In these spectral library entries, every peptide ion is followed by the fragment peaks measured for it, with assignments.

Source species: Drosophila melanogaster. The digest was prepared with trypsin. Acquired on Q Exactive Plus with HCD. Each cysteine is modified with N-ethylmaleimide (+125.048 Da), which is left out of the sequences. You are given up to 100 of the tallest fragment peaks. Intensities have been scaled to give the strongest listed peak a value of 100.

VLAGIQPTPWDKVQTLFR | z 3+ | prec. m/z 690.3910
143.118; 8
147.113; 6
157.134; 9
159.091; 5 <imm. W>
171.113; 10
175.119; 18 <y1>
183.149; 6
185.129; 9
185.165; 52 <a2>
186.124; 10
199.181; 8
209.128; 8
211.144; 6
213.160; 33 <b2>
214.118; 6
214.155; 6
215.103; 8
227.139; 100
242.150; 24 <int LAG>
255.134; 83
262.151; 7
267.148; 6
274.103; 5
284.197; 5 <b3>
285.155; 6
299.172; 8 <int GIQ>
328.187; 27
341.219; 15 <b4>
355.233; 5 <int LAGI>
370.208; 7 <int AGIQ>
402.202; 22
424.186; 5
426.307; 6 <a5>
454.301; 5 <b5>
462.245; 6
473.283; 12
479.711; 7
482.718; 5
488.717; 6
489.220; 6
515.230; 6
515.732; 13
524.234; 5
524.737; 8
526.243; 12
533.285; 10
536.317; 5 <y4>
549.270; 5
587.327; 20
588.321; 6
597.280; 14
598.366; 7
609.788; 7
615.763; 5
624.276; 20
645.354; 45 <y10^2>
678.312; 6
695.878; 8 <y11^2>
697.812; 24
700.410; 28
700.870; 9
710.365; 12
735.319; 7
735.397; 12 <y12-H2O^2>
736.323; 8
744.404; 56 <y12^2>
747.346; 13
747.844; 14
763.445; 5 <y6>
782.867; 10
790.911; 5
799.428; 24 <y13-H2O^2>
799.922; 56 <y13-NH3^2>
808.431; 7 <y13^2>
829.453; 31
839.885; 20
859.127; 9
864.974; 8 <y14^2>
874.422; 24
889.404; 7
889.921; 6
891.541; 12 <y7>
893.487; 27 <y15^2>
904.524; 8
905.527; 13
920.493; 7 <y16-NH3^2>
929.004; 69 <y16^2>
938.422; 39
945.491; 7
946.002; 8
960.439; 7
976.521; 49
985.551; 10 <y17^2>
987.504; 5
1006.565; 5 <y8>
1051.502; 12
1123.589; 78
1165.624; 7
1289.700; 19 <y10>
1487.799; 25 <y12>
Certainty: 0.99

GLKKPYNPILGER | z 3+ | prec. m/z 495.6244
110.072; 15
112.087; 3 <imm. R-NH3>
115.087; 7
120.081; 19
129.102; 47
130.087; 4
136.076; 14 <imm. Y>
143.118; 59 <a2>
147.113; 11
155.118; 2
157.134; 3
158.093; 3 <y1-NH3>
159.092; 3
159.113; 4
169.097; 3
171.113; 19 <b2>
173.129; 4
175.119; 26 <y1>
177.103; 3
183.149; 20 <int PI-CO>
186.124; 9
187.087; 3
187.108; 2
197.129; 2
201.124; 3
211.144; 8 <int PI>
214.119; 7
215.139; 3
218.150; 2
233.128; 6 <int PY-CO>
240.134; 2
241.155; 3
242.150; 3
243.134; 3
249.161; 4
257.197; 3 <int KK>
258.124; 2
258.144; 2
261.123; 4 <int PY>
303.177; 3
330.216; 4
342.706; 26 <y6^2>
361.183; 28 <y3>
364.211; 4
370.211; 2
375.167; 4 <int PYN>
378.724; 7
392.721; 8 <b7-NH3^2>
401.207; 3
401.235; 5 <b7^2>
414.562; 2
427.252; 6
427.302; 4 <b4>
435.764; 3
441.215; 2
441.247; 19 <b8-NH3^2>
449.762; 17 <b8^2>
456.257; 3 <y4-H2O>
457.240; 5 <y4-NH3>
465.724; 2
474.267; 100 <y4>
483.793; 4
486.234; 4
489.188; 8
489.522; 9
492.306; 22
503.262; 3 <int KPYN>
506.304; 6 <b9^2>
513.747; 3
530.287; 2
544.286; 6
555.362; 7
562.299; 3
587.352; 17 <y5>
593.833; 7 <y10^2>
608.836; 4
614.330; 15
616.656; 6
617.323; 4
620.301; 3
631.355; 5
632.384; 5
636.814; 2
657.882; 9 <y11^2>
664.353; 4
684.404; 54 <y6>
687.421; 7 <b6>
699.348; 4
711.381; 2
713.467; 4
717.359; 2
728.415; 5
733.348; 5
784.435; 8 <b7-NH3>
798.447; 4 <y7>
801.462; 12 <b7>
817.478; 3
818.482; 17
891.428; 2
1058.555; 3 <y9>
Certainty: 0.99

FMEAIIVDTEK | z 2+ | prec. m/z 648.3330
97.171; 20
101.071; 14
102.055; 17 <imm. E>
110.072; 30
115.087; 13
120.081; 100 <imm. F>
126.055; 7
129.102; 41 <y1-H2O>
130.086; 10 <y1-NH3>
136.076; 23
140.071; 9
143.082; 17
147.113; 20 <y1>
159.092; 12
166.087; 17
168.066; 9
169.134; 8
171.149; 10
173.092; 7
175.119; 27
183.149; 35
185.092; 10
186.124; 9
200.139; 8
201.087; 16
201.124; 8
203.103; 75
203.118; 55
209.129; 10
211.144; 31
215.139; 7
216.098; 11
217.134; 29
219.150; 26
221.129; 7
224.324; 9
229.119; 7
231.098; 63
245.129; 17
247.111; 7
247.145; 16
251.121; 85 <a2>
260.197; 7
261.090; 10
273.127; 14
279.116; 34 <b2>
294.181; 7
302.150; 9
314.170; 8 <int EAI>
318.130; 8
332.128; 7 <int MEA>
377.203; 8 <y3>
381.213; 10
385.188; 9
386.211; 11
403.198; 8
408.159; 14 <b3>
417.246; 9
419.748; 8
428.179; 8
457.248; 7
479.196; 16 <b4>
492.231; 17 <y4>
546.290; 7
549.303; 92
582.789; 14
591.298; 22 <y5>
591.794; 72
601.319; 12
615.870; 39
617.326; 14
630.394; 11
662.387; 22
701.429; 16
701.872; 9
702.370; 14
704.384; 38 <y6>
737.391; 10
753.356; 10
753.858; 15
772.909; 12
780.388; 17
801.435; 10
807.923; 7
808.426; 9
817.467; 22 <y7>
838.489; 23
848.466; 20
878.958; 8
881.437; 13
888.504; 30 <y8>
909.526; 12
938.458; 59
940.454; 8
976.519; 13
1017.544; 43 <y9>
1022.609; 10
1063.557; 41
1085.525; 55
1182.577; 9
Certainty: 0.99

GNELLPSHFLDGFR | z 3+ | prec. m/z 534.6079
115.050; 2
120.081; 18 <imm. F>
127.050; 17
127.087; 3
129.102; 10
130.086; 5
136.076; 5
138.019; 3
138.066; 2
144.077; 3 <a2>
147.113; 6
155.045; 22 <b2-NH3>
157.097; 3 <int PS-CO>
158.092; 2 <y1-NH3>
159.092; 3
166.061; 3
167.055; 3
172.072; 38 <b2>
173.129; 5
175.119; 10 <y1>
183.149; 5 <int LP-CO>
185.092; 4 <int PS>
185.165; 2
197.128; 5
199.181; 12 <int LL-CO>
201.124; 3
208.072; 2
211.144; 4 <int LP>
211.180; 2
215.139; 11 <int EL-CO>
223.144; 3
223.155; 4
225.098; 6 <int SH>
225.123; 3 <int EL-H2O>
227.103; 3
227.175; 3 <int LL>
228.134; 4
234.124; 3
239.095; 3
240.171; 5
243.134; 10 <int EL>
244.093; 3 <int NE>
251.150; 9
256.093; 5
268.165; 5
284.088; 20 <b3-NH3>
285.134; 4 <int HF>
291.166; 2
299.061; 8
301.114; 21 <b3>
304.140; 4 <int PSH-H2O>
322.150; 4 <int PSH>
324.144; 2
351.166; 11
357.250; 5
359.182; 2
369.177; 30
379.161; 4
379.209; 25 <y3>
397.172; 11 <b4-NH3>
400.162; 2
414.199; 3 <b4>
415.036; 2
437.230; 5
446.227; 40 <y7^2>
464.748; 4
469.221; 2 <int PSHF>
479.730; 6
482.261; 4
485.731; 3
489.743; 18 <y8^2>
494.235; 7 <y4>
496.616; 4
518.272; 2
520.258; 3
522.925; 2
529.263; 9 <y9-H2O^2>
538.270; 100 <y9^2>
582.303; 3 <int PSHFL>
585.808; 4 <y10-H2O^2>
594.812; 37 <y10^2>
607.319; 18 <y5>
642.320; 3
651.354; 3 <y11^2>
654.419; 6
688.875; 4
690.430; 2
697.331; 4 <int PSHFLD>
699.343; 5
706.870; 6 <y12-H2O^2>
715.877; 4 <y12^2>
754.388; 29 <y6>
801.488; 5
812.425; 3
830.491; 2
841.491; 2
891.445; 8 <y7>
911.496; 2
978.478; 15 <y8>
1075.531; 24 <y9>
Certainty: 0.99

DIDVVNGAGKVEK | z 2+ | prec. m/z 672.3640
97.168; 5
97.172; 3
100.167; 2
101.072; 2 <int GA-CO>
102.055; 8 <imm. E>
105.642; 2
110.072; 9
120.081; 3
126.828; 2
128.107; 2
129.067; 2 <int GA>
129.102; 12 <y1-H2O>
130.087; 8 <y1-NH3>
136.076; 2
147.113; 14 <y1>
173.129; 100
175.119; 6
183.113; 2
187.108; 7 <int DV-CO>
201.124; 70 <a2>
213.087; 3
215.103; 3 <int DV>
215.139; 3
217.082; 2
219.149; 3
229.118; 14 <b2>
231.097; 3
235.074; 2
241.082; 10
243.134; 3
245.077; 4
251.150; 3
258.109; 2
258.145; 2 <y2-H2O>
259.093; 6
261.155; 2
266.150; 2
276.155; 4 <y2>
294.182; 4
323.679; 2
330.166; 7
344.145; 40 <b3>
351.688; 10
356.109; 2
370.124; 2
375.224; 2 <y3>
381.213; 9
383.192; 3
394.232; 2
408.230; 5
414.661; 2
415.218; 9 <a4>
429.197; 2
442.140; 2
443.214; 21 <b4>
451.259; 2 <y9^2>
451.761; 3
459.208; 2
485.151; 4
485.217; 2
500.794; 4 <y10^2>
510.258; 6
542.285; 3 <b5>
558.307; 15 <y11^2>
560.340; 6 <y5>
605.299; 2
607.285; 5
608.027; 2
614.849; 4 <y12^2>
621.287; 3
631.377; 2 <y6>
639.298; 8 <b6-NH3>
654.385; 2
663.353; 2 <precursor-H2O^2>
663.852; 4 <precursor-NH3^2>
688.401; 10 <y7>
704.682; 2
729.374; 2
738.019; 2
744.723; 2
754.327; 12
785.414; 3 <y8-NH3>
789.697; 3
802.442; 28 <y8>
865.356; 3
866.366; 3
883.367; 18
901.510; 28 <y9>
994.400; 3
997.427; 2
1000.577; 5 <y10>
1012.411; 21
1066.746; 2
1098.466; 3
1108.492; 2
1115.603; 13 <y11>
1123.443; 7
1141.333; 3
1141.455; 30
1234.251; 2
Certainty: 0.99